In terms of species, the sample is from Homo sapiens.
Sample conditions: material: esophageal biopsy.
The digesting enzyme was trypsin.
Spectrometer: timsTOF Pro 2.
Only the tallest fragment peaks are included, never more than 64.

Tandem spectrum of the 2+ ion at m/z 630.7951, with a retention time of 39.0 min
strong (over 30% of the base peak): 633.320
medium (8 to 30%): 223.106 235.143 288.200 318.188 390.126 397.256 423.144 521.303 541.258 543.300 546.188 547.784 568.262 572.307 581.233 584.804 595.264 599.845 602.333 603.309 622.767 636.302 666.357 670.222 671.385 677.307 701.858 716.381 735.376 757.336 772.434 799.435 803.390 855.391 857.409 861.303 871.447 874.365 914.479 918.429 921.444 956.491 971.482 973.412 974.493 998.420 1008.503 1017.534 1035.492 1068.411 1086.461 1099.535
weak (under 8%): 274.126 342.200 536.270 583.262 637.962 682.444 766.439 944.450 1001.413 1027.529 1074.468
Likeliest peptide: PQGDM[Oxidation]IAEDIR - 45%
Fragment assignments: 288.200 y2, 603.309 y5, 716.381 y6, 973.412 b9, 1035.492 y9, 1086.461 b10, 1099.535 y10-CH4SO